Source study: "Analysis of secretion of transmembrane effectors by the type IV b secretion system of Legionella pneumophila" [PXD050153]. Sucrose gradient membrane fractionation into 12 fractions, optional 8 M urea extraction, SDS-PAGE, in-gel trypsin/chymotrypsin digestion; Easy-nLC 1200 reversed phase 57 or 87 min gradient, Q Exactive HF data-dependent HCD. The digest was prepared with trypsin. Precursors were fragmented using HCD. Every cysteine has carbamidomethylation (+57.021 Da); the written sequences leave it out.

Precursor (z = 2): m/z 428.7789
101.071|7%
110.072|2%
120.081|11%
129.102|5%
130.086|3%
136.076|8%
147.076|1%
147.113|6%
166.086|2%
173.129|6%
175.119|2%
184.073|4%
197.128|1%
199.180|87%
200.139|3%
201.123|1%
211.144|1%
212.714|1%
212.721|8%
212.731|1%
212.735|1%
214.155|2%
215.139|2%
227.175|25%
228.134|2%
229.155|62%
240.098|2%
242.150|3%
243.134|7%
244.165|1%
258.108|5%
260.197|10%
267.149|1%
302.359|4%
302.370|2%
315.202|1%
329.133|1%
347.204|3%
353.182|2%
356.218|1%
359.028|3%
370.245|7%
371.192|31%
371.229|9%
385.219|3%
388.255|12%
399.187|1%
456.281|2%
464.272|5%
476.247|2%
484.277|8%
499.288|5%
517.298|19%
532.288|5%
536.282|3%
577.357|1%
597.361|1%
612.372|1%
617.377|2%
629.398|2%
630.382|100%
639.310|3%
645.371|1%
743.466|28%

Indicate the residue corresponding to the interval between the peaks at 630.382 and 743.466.
A residue mass of 113.084, that of leucine or isoleucine (L/I), matches the observed gap of 113.084.

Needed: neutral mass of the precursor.
First m/z − 1.00728, then × 2: 855.543 Da.

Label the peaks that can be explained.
{"imm Q": 101.071, "y_1-H2O": 129.102, "y_1-NH3": 130.086, "y_1": 147.113, "a_2": 199.180, "QL-CO internal": 214.155, "IE-CO internal": 215.139, "b_2": 227.175, "EQ-H2O internal": 240.098, "QL internal": 242.150, "IE internal": 243.134, "EQ internal": 258.108, "y_2": 260.197, "IEQ-H2O internal": 353.182, "IIE internal": 356.218, "y_3-H2O": 370.245, "IEQ internal": 371.192, "y_3-NH3": 371.229, "y_3": 388.255, "IIEQ internal": 484.277, "y_4-H2O": 499.288, "y_4": 517.298, "b_5": 597.361, "y_5-H2O": 612.372, "y_5": 630.382, "y_6": 743.466}

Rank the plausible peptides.
IIIEQLK
P(correct): 99%
Lower-ranked matches: none found

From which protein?
ABC transporter ATP-binding protein (JBJ86_06850, A0AAN5PIT4), residues 427 to 433.

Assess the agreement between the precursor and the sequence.
That is an error of +0.3 ppm, since the calculated m/z is 428.7788.

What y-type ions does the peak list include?
y1, y2, y3, y4, y5 and y6.

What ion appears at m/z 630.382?
The ion at m/z 630.382 is y_5, corresponding to the last 5 residues (IEQLK), charge 1+.